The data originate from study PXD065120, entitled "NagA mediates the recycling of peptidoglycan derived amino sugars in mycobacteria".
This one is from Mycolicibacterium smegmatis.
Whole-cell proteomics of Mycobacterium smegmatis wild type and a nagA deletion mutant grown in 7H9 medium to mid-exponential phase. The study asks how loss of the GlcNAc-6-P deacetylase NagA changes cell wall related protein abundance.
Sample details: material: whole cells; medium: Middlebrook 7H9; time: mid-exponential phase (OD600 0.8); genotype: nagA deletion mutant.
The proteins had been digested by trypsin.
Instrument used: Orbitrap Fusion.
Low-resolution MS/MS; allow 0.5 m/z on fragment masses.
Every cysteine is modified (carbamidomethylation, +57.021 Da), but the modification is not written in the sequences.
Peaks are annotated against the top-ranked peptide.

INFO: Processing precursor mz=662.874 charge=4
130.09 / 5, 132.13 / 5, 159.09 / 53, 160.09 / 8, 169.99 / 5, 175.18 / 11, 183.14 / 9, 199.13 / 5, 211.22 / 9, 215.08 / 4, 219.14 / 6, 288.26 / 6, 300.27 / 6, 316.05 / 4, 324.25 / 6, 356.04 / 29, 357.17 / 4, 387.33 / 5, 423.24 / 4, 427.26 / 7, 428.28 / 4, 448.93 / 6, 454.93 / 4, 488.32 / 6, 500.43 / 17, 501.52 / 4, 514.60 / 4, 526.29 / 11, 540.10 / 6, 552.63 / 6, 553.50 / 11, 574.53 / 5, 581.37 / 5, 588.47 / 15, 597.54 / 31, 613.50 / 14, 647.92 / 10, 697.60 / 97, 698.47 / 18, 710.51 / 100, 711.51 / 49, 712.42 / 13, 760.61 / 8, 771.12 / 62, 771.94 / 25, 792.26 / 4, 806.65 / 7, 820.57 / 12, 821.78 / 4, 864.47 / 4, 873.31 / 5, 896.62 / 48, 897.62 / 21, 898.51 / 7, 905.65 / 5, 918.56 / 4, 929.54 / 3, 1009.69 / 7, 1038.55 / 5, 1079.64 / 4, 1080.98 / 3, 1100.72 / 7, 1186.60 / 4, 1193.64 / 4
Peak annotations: 175.18 -> y1 | 288.26 -> y2 | 387.33 -> y3 | 500.43 -> y4 | 613.50 -> y5 | 710.51 -> y6 | 896.62 -> y7 | 448.93 -> y7^2 | 1009.69 -> y8 | 219.14 -> b2 | 427.26 -> b4 | 526.29 -> b5 | 1193.64 -> b11 | 597.54 -> b11^2 | 697.60 -> b13^2 | 771.12 -> b14^2 | 820.57 -> b15^2 | 588.47 -> b11-H2O^2 | 356.04 -> y6^2 or b3 | 159.09 -> imm(W) | 501.52 -> y4 M+1 | 711.51 -> y6 M+1 | 897.62 -> y7 M+1
Ranked matches:
1) AFHAVRPLSVDEAM(ox)VLWPLLVLR: 0.99
Modifications: oxidation on M14 | Monoisotopic mass: 2647.4672 Da | Explained intensity: 70% | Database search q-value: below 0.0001 | Protein: Aminotransferase class-III (MSMEG_5211, A0R2R8) | Location: 285-307 | Taxon: Mycolicibacterium smegmatis | Observed mass: 2647.467 Da | Residues whose order the peaks leave open: A1-F2, H3-A4, R6-D11, E12-A13